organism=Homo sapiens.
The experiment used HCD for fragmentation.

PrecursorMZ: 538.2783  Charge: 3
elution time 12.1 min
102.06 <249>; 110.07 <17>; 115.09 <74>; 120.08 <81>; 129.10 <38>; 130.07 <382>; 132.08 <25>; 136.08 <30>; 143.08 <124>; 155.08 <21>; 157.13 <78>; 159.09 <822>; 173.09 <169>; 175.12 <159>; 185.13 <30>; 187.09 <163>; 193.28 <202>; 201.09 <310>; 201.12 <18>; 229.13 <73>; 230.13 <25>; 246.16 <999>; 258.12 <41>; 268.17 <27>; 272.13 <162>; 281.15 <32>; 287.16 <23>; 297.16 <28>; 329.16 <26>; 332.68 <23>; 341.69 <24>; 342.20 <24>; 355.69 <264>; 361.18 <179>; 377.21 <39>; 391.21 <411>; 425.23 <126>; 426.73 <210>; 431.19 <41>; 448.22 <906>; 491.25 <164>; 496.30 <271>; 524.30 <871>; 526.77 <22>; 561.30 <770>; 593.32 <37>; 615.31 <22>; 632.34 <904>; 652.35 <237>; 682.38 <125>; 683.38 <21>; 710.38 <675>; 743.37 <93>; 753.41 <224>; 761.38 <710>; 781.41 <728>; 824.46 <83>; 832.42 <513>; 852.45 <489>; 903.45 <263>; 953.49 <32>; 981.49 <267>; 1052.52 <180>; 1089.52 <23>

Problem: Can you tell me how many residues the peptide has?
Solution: Its length is 16 residues.

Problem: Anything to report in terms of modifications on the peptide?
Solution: No, nothing to report.

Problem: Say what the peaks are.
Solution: 246.16 = y2+, 448.22 = y4+, 632.34 = y6+, 524.30 = b6+, 159.09 = imm(W), 561.30 = y5+, 781.41 = b8+, 761.38 = y7+, 710.38 = b7+, 832.42 = y8+, 852.45 = b9+, 391.21 = b8++, 201.09 = int(AE), 496.30 = a6+, 981.49 = b10+, 355.69 = b7++, 903.45 = y9+, 102.06 = imm(E), 753.41 = a8+, 426.73 = b9++, 1052.52 = b11+, 361.18 = y3+, 173.09 = int(AE-CO), 491.25 = b10++, 272.13 = int(AAE), 175.12 = y1+, 425.23 = b5+, 143.08 = int(AA), 743.37 = y7-H2O+, 824.46 = a9+, 157.13 = int(AI-CO), 115.09 = int(AA-CO), 229.13 = y2-NH3+, 431.19 = y4-NH3+, 258.12 = int(WA), 281.15 = y5++, 185.13 = int(AI), 329.16 = int(WAA), 230.13 = int(WA-CO), 615.31 = y6-NH3+, 526.77 = b11++, 155.08 = int(GP), 201.12 = int(IS)

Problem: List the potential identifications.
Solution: RGPGGVWAAEAISDAR
Probability correct: 99%

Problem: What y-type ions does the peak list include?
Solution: y1, y2, y3, y4, y5, y6, y7, y8 and y9.

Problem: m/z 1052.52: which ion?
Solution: The ion observed at m/z 1052.52 is b11+. It represents the first 11 residues (RGPGGVWAAEA), charge 1+.

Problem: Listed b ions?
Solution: b5, b6, b7, b8, b9, b10 and b11.